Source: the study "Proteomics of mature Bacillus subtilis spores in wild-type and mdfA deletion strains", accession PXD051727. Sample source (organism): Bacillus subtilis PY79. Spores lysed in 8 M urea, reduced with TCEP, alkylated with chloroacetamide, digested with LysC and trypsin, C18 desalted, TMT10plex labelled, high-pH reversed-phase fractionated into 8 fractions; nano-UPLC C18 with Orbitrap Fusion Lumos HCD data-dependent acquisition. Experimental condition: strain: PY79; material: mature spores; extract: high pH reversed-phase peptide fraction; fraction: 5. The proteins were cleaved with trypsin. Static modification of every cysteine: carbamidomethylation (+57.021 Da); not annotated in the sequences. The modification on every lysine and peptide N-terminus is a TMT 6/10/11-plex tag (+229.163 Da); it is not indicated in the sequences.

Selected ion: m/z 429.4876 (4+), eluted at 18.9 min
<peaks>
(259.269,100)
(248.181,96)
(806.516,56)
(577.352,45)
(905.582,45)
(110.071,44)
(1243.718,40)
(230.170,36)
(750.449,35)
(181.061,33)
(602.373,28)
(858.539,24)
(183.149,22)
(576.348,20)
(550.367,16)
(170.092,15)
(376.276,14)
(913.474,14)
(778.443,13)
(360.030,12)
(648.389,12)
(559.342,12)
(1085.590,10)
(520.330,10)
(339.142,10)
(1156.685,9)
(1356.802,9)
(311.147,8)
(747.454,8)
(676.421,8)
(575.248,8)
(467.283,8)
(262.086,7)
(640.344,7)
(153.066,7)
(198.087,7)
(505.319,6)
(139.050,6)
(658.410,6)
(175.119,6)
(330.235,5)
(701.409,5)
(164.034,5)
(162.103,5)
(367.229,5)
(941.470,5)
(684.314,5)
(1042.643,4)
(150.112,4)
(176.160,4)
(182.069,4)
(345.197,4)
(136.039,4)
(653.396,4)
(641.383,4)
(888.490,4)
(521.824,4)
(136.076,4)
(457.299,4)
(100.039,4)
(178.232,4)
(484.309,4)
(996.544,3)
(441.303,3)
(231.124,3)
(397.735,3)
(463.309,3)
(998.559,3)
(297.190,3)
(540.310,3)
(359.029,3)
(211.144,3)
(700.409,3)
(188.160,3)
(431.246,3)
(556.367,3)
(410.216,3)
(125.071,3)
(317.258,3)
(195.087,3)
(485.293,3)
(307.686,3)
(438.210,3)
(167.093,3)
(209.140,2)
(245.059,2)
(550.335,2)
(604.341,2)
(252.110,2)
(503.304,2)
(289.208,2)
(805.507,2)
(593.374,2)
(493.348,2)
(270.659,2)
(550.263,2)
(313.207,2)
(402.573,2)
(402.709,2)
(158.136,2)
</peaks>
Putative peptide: NM[Oxidation]PISGGHVGGSK
ID confidence: 0.90
Formula: C67[13C]8H125N19[15N]2O22S
Mass error: -1.4 ppm
Matched intensity: 17%
Backbone bonds with an ion: 5 of 12
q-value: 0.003
Protein match: Aerobic glycerol-3-phosphate dehydrogenase (glpD, P18158)
Organism: Bacillus subtilis
Residues the ladder does not order: N1-H8
Interpreted peaks:
* 376.28 = y1 +K
* 463.31 = y2 +S
* 520.33 = y3 +G
* 577.35 = y4 +G
* 676.42 = y5 +V
* 503.30 = y3-NH3
* 559.34 = y4-H2O
* 658.41 = y5-H2O
* 996.54 = y9-H2O
* 604.34 = y11-NH3++
* 110.07 = immonium H
* 230.17 = cleaved tag